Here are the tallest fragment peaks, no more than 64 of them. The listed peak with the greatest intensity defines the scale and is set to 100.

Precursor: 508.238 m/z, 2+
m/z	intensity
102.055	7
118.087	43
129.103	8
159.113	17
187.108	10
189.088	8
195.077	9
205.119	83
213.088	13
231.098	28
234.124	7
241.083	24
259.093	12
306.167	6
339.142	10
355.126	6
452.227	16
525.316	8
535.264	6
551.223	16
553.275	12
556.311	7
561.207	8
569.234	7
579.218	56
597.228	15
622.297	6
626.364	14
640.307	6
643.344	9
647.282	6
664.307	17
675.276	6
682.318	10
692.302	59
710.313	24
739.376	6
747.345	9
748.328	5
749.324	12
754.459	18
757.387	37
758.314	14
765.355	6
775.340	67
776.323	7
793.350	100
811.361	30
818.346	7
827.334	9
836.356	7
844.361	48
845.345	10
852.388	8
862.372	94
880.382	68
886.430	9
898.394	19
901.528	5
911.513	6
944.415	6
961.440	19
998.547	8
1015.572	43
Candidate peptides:
* EENSHLTSV: 99%
PTMs: none
Elemental formula: C41H66N12O18
Calculated mass: 1014.4618 Da
Matched intensity: 56%
Cleavages seen: 8 of 8
Source protein: Protein C-ets-2 (ETS2, P15036)
Protein's organism: Homo sapiens
Order not fixed by the main ion series: none
Matched peaks:
102.055	7	a1
118.087	43	y1
129.103	8	?
159.113	17	?
187.108	10	y2-H2O
189.088	8	TS internal
195.077	9	?
205.119	83	y2
213.088	13	?
231.098	28	a2
234.124	7	?
241.083	24	b2-H2O
259.093	12	b2
306.167	6	y3
339.142	10	NSH internal
355.126	6	b3-H2O
452.227	16	NSHL internal
525.316	8	?
535.264	6	?
551.223	16	?
553.275	12	?
556.311	7	y5
561.207	8	?
569.234	7	a5
579.218	56	b5-H2O
597.228	15	b5
622.297	6	?
626.364	14	?
640.307	6	?
643.344	9	y6
647.282	6	?
664.307	17	?
675.276	6	?
682.318	10	a6
692.302	59	b6-H2O
710.313	24	b6
739.376	6	y7-H2O
747.345	9	?
748.328	5	?
749.324	12	?
754.459	18	?
757.387	37	y7
758.314	14	?
765.355	6	?
775.340	67	?
776.323	7	?
793.350	100	b7-H2O
811.361	30	b7
818.346	7	?
827.334	9	?
836.356	7	?
844.361	48	?
845.345	10	?
852.388	8	?
862.372	94	?
880.382	68	b8-H2O
886.430	9	y8
898.394	19	b8
901.528	5	?
911.513	6	?
944.415	6	?
961.440	19	?
998.547	8	?
1015.572	43	?

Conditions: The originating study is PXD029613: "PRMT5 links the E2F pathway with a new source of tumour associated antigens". Species: Homo sapiens. Take into account that no protease digestion was applied to these peptides. For these measurements the instrument was Orbitrap Fusion Lumos.